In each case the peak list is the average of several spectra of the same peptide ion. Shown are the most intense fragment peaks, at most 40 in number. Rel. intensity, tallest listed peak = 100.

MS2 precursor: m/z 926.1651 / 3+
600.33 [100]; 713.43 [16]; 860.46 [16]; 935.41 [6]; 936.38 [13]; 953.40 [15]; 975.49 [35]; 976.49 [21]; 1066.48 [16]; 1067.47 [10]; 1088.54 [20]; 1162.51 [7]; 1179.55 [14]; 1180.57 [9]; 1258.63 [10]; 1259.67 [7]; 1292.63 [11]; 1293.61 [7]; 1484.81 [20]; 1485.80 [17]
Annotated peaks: 600.33 -> y5 | 713.43 -> y6 +I | 860.46 -> y7 +F | 975.49 -> y8 +D | 1088.54 -> y9 +I | 1258.63 -> y11 +GL | 1484.81 -> y13 +PE | 953.40 -> b9 | 1066.48 -> b10 +I | 1179.55 -> b11 +L | 1292.63 -> b12 +I | 935.41 -> b9-H2O | 936.38 -> b9-NH3 | 1162.51 -> b11-NH3 | 976.49 -> y8 13C | 1067.47 -> b10 13C | 1180.57 -> b11 13C | 1259.67 -> y11 13C | 1293.61 -> b12 13C | 1485.80 -> y13 13C
Plausible peptides:
1. ADLGYNYGVILIPEGLIDFIPEVQK	0.90
Modifications: none; Elemental formula: C131H202N28O38; Intensity explained: 100%; Residues the ladder does not order: A1-V9, P13-E14, G15-L16, P21-K25

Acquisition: The sample originates from Zea mays. Fragmented using HCD. Fragment m/z values are accurate only to about 0.5.